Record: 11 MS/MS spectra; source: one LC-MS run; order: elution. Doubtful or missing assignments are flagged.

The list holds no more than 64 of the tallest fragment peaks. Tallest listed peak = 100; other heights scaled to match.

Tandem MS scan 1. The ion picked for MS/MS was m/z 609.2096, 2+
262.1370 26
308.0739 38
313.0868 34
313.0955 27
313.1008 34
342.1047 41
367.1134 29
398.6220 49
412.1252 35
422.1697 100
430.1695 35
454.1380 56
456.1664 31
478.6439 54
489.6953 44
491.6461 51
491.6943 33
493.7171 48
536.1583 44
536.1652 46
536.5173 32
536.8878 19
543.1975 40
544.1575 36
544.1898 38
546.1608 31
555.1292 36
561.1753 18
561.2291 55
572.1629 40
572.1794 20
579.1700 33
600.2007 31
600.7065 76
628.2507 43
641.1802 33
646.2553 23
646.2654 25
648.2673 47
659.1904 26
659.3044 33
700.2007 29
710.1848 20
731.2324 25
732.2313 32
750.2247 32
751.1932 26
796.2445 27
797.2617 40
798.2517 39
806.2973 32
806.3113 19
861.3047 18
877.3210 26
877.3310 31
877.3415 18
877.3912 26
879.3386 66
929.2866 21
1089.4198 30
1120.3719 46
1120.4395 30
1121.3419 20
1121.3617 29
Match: PY[+79.9663]AC[+57.0215]SHC[+57.0215]DK, confident, 99%
Peak labels: 262.14 (y2), 313.10 (a2), 398.62 (b6++), 412.13 (b3), 422.17 (y3), 430.17 (y7-H2O++), 456.17 (internal-AC[+57.0215]SH), 478.64 (b7++), 536.16 (b8++), 572.16 (b4), 600.20 (precursor-H2O++), 600.71 (precursor-NH3++), 628.25 (y5-H2O), 641.18 (b5-H2O), 646.27 (y5), 659.19 (b5), 796.24 (b6), 806.30 (y6), 877.33 (y7), 1120.37 (y8)

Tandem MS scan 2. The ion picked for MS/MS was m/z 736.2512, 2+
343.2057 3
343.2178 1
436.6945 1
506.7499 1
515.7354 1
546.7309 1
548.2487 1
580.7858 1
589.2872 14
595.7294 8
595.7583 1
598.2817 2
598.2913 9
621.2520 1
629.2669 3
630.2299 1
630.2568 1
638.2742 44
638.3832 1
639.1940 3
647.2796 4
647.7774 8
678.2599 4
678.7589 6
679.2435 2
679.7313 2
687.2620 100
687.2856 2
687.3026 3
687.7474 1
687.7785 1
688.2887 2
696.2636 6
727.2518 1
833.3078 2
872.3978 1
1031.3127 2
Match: GGS[+79.9663]GYHS[+79.9663]RS[+79.9663]PAR, likely, 75%
Peak labels: 343.21 (y3), 436.69 (y7-H3PO4++), 546.73 (y9-H3PO4++), 595.73 (y9++), 630.23 (y10-H3PO4++), 639.19 (b6), 687.26 (precursor-H3PO4++), 727.25 (precursor-H2O++), 833.31 (y6), 872.40 (y7-H3PO4), 1031.31 (b9-H3PO4)

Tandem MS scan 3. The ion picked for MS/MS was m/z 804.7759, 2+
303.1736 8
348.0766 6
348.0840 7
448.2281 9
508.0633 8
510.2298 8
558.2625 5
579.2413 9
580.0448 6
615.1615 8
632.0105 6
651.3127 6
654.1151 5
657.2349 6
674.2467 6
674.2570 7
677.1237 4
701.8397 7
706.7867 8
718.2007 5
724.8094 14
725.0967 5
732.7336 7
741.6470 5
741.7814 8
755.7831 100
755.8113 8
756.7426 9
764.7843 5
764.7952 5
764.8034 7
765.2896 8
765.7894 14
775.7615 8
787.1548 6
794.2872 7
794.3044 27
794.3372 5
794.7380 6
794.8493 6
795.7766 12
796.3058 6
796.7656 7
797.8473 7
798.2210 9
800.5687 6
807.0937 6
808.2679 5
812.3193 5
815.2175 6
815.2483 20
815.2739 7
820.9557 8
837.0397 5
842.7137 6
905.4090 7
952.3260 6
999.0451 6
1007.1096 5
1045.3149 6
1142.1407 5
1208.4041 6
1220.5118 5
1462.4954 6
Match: GAY[+79.9663]REHPY[+79.9663]GRY[+79.9663], possible, 60%
Peak labels: 657.23 (b5), 674.26 (b10++), 718.20 (y4), 755.78 (precursor-H3PO4++), 794.30 (b6), 795.78 (precursor-H2O++), 798.22 (y5-NH3), 815.25 (y5), 952.33 (y6), 1462.50 (y9-H2O)

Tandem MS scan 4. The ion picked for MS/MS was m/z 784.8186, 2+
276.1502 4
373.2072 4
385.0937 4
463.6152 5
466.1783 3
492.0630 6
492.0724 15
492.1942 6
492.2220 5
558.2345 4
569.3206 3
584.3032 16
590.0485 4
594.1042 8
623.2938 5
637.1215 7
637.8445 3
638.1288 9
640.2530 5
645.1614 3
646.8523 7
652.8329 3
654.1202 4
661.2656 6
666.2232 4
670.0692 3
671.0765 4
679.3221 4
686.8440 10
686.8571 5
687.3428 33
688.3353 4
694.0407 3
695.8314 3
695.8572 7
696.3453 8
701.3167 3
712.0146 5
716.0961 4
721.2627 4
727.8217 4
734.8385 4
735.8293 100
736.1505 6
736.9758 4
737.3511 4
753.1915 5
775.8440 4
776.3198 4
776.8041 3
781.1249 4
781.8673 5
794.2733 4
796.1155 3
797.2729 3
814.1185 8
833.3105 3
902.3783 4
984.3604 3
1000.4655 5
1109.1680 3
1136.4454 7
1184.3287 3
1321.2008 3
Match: S[+79.9663]RS[+79.9663]VSRS[+79.9663]PVPEK, possible, 45%; alternatively S[+79.9663]RSVS[+79.9663]RS[+79.9663]PVPEK, unlikely, 15%; alternatively S[+79.9663]RS[+79.9663]VS[+79.9663]RSPVPEK, unlikely, 5%
Peak labels (best match): 276.15 (y2), 373.21 (y3), 492.19 (b4-H3PO4), 569.32 (y5), 701.32 (y11++), 735.83 (precursor-H3PO4++), 833.31 (b6)

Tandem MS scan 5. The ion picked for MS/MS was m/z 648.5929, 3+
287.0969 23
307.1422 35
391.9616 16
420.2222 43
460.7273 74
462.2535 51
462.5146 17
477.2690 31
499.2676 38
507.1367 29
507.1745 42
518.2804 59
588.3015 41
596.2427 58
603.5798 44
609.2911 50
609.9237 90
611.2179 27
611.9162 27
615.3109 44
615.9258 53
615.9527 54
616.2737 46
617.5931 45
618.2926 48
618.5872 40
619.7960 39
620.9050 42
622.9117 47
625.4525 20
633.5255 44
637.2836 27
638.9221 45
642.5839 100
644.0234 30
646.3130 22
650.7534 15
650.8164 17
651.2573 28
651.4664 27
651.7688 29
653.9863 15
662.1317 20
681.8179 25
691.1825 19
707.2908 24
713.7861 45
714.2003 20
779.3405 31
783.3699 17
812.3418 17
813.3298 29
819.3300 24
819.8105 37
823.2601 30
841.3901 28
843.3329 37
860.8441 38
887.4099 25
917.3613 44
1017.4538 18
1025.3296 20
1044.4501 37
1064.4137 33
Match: S[+79.9663]HSDSDLSDHHEPIC[+57.0215]K, possible, 40%
Peak labels: 307.14 (y2), 420.22 (y3), 460.73 (y7++), 499.27 (y4-H2O), 609.29 (y10-H2O++), 615.93 (precursor-H3PO4+++), 618.29 (y10++), 642.58 (precursor-H2O+++), 646.31 (y5), 691.18 (b6-H2O), 713.79 (b13-H3PO4++), 783.37 (y6), 819.33 (b14++), 1017.45 (y8-H2O)

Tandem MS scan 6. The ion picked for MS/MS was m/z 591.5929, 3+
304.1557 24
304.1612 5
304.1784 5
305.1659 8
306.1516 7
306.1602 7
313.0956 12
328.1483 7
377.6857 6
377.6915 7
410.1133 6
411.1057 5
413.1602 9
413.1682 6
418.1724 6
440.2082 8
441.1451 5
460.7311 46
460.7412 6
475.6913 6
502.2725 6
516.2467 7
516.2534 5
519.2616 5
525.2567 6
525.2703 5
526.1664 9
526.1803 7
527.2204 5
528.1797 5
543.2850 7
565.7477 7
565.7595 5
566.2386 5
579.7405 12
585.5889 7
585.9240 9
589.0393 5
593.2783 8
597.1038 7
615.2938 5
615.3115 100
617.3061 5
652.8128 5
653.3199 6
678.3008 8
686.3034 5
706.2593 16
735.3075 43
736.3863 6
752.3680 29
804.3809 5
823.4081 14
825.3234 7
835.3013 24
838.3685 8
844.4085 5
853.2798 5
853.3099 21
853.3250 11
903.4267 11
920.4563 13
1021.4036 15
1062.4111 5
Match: PY[+79.9663]GAGPTEPAHPVDER, confident, 99%
Peak labels: 304.16 (y2), 313.10 (a2), 328.15 (internal-PTE), 460.73 (y8++), 516.25 (y9-H2O++), 525.26 (y9++), 526.17 (b5), 579.74 (b11++), 585.59 (precursor-H2O+++), 585.92 (precursor-NH3+++), 615.29 (y11-H2O++), 615.31 (y5), 617.31 (internal-PAHPVD), 652.81 (y12++), 653.32 (y12++ isotope), 706.26 (b7-H2O), 735.31 (b14++), 752.37 (y6), 823.41 (y7), 835.30 (b8-H2O), 838.37 (y15++), 853.31 (b8), 903.43 (y8-NH3), 920.46 (y8), 1021.40 (b10)

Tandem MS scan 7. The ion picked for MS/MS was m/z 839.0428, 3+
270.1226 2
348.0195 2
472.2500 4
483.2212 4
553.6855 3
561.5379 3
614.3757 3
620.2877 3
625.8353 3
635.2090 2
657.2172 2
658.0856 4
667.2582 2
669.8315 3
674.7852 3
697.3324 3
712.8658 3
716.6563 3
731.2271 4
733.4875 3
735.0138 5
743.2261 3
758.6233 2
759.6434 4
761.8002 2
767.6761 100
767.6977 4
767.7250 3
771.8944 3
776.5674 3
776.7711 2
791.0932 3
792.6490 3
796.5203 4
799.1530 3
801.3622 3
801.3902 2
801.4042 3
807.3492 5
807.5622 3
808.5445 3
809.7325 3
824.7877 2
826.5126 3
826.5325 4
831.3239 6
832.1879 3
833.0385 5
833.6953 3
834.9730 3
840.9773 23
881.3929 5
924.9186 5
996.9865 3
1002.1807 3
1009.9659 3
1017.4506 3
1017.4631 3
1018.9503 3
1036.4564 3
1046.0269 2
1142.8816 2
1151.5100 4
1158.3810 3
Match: DVPGGGPSSSAPAGAEADGPKAS[+79.9663]PEAR, possible, 55%
Peak labels: 472.25 (y4), 483.22 (b6), 767.68 (y25+++), 833.04 (precursor-H2O+++), 881.39 (y18++), 924.92 (y19++), 1036.46 (y22-H2O++)

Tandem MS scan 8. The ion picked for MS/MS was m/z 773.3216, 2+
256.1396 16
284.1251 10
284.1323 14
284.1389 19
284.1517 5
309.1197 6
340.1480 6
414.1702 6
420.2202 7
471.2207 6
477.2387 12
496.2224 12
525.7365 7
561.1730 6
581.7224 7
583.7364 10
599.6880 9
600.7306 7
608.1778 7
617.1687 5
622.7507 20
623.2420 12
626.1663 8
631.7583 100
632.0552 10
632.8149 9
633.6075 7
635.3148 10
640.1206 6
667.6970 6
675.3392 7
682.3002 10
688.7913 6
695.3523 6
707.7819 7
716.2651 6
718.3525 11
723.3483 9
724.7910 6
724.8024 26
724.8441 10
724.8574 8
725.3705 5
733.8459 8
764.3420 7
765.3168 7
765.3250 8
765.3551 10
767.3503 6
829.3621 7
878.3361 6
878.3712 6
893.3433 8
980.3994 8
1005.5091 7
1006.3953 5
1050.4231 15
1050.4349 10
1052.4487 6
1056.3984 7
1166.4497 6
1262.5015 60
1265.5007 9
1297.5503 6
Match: PWPDATY[+79.9663]GTGSASR, confident, 98%
Peak labels: 256.14 (a2), 284.13 (internal-PDA), 284.14 (b2), 420.22 (y4), 477.24 (y5), 496.22 (b4), 622.75 (y12-H2O++), 623.24 (y12-NH3++), 631.76 (y12++), 635.31 (y7), 724.79 (y13++), 878.34 (y8), 1050.42 (y10), 1262.50 (y12)

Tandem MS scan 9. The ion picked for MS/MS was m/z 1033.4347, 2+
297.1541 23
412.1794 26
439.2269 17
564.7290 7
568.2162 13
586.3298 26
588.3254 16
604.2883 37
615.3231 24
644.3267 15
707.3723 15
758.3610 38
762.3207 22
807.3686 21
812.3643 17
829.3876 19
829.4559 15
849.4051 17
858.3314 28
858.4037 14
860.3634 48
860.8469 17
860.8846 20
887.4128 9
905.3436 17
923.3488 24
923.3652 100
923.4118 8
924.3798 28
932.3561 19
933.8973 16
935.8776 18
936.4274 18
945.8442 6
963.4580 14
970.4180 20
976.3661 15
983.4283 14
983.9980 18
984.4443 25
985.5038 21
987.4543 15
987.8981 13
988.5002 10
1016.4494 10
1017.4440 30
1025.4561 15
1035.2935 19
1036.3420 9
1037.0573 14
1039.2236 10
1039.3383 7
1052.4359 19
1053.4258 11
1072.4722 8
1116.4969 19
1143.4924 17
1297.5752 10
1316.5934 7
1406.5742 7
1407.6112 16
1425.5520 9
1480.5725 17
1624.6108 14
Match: AGAFPAAGDAGEGAPGGGSS[+79.9663]PER, likely, 80%; alternatively AGAFPAAGDAGEGAPGGGS[+79.9663]SPER, unlikely, 10%
Peak labels (best match): 568.22 (y4), 758.36 (b9), 829.39 (b10), 860.36 (y19++), 905.34 (y9-H2O), 923.37 (y9), 933.90 (y20++), 984.44 (precursor-H3PO4++), 1072.47 (b13), 1143.49 (b14), 1297.58 (b16), 1480.57 (y16)

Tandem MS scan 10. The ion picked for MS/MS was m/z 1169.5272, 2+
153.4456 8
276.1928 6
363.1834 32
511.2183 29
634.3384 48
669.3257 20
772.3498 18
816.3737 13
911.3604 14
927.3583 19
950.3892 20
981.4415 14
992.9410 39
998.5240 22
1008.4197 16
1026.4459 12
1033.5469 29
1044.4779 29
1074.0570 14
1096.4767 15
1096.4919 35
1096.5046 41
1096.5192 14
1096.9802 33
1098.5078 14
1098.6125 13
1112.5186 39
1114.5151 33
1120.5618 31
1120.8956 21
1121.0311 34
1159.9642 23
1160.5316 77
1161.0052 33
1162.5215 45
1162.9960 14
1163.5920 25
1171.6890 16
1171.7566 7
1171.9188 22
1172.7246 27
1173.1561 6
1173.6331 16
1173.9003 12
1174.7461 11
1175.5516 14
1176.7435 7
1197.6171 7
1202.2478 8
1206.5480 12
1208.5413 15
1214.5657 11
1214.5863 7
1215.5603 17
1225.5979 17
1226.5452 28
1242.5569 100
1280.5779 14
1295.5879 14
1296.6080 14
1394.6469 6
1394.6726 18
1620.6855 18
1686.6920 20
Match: QVENGGTEEVAQPS[+79.9663]PTASLESK, possible, 55%; alternatively QVENGGTEEVAQPSPT[+79.9663]ASLESK, unlikely, 15%; alternatively QVENGGTEEVAQPSPTAS[+79.9663]LESK, unlikely, 10%
Peak labels (best match): 363.18 (y3), 511.22 (b5-NH3), 634.34 (y6), 927.36 (b9-NH3), 998.52 (y10-H3PO4), 1026.45 (b10-NH3), 1096.49 (y10), 1096.98 (y21-NH3++), 1114.52 (b11), 1160.53 (precursor-H2O++), 1161.01 (precursor-NH3++), 1197.62 (y12-H3PO4), 1206.55 (y11-H2O), 1214.57 (a12), 1242.56 (b12), 1295.59 (y12), 1394.65 (y13), 1686.69 (b16-H2O)

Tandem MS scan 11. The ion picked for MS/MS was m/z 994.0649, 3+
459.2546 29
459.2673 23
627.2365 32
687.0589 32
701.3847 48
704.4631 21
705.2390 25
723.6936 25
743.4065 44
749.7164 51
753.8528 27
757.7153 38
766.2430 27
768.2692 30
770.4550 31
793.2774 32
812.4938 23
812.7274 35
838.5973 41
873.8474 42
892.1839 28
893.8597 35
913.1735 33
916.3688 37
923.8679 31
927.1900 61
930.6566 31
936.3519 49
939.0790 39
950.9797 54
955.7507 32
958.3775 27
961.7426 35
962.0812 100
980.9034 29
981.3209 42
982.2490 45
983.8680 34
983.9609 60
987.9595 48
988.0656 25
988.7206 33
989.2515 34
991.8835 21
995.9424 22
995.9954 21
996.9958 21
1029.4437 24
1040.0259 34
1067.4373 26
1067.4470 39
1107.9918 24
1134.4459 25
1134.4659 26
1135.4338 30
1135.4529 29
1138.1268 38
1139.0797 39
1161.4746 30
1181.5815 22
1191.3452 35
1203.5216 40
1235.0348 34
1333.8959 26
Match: no peptide assigned

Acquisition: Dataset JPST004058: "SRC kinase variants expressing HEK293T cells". Derived from Homo sapiens. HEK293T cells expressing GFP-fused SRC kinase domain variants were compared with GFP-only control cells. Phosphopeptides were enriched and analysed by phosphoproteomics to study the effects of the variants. Digestion protease: trypsin.